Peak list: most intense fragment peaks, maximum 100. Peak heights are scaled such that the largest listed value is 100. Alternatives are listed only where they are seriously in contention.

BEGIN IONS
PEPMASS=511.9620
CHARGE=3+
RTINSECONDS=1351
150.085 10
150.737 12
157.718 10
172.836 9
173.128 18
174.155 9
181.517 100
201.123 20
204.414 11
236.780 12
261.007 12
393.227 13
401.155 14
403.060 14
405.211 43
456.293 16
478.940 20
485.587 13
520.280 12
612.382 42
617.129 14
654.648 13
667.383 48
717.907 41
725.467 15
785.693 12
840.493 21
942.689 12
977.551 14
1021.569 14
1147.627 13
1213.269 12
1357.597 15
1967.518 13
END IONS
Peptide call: VTKEVHDLVGPAIR (0.99)
Mods: none
Elemental formula: C68H116N20O20
Theoretical neutral mass: 1532.8675 Da
Explained intensity: 47%
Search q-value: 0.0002
Organism: Chlamydomonas reinhardtii
Observed mass: 1532.864 Da
Order not shown by the fragments: K3-V5, P11-R14
Peaks accounted for: y4 = 456.293, y6 = 612.382, y7 = 725.467, y8 = 840.493, y9 = 977.551, y12++ = 667.383, y13++ = 717.907, y13+++ = 478.940, b2 = 201.123, b7++ = 405.211, b9 = 1021.569, a2 = 173.128

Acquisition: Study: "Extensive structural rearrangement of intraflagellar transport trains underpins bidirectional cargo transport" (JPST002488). The sample was obtained from Chlamydomonas reinhardtii. Conditions of this sample: strain: CC-4422 (dhc1b-3, mt+); genotype: dhc1b-3 temperature-sensitive dynein-2 heavy chain mutant; material: cilia; treatment: 34 °C for 10 hours, in situ DSSO cross-linking; medium: Tris-acetate-phosphate (TAP); extract: DSSO cross-linked peptides, size exclusion chromatography fraction; fraction: SEC C4. Digestion: trypsin. The measurements were made on Orbitrap Eclipse.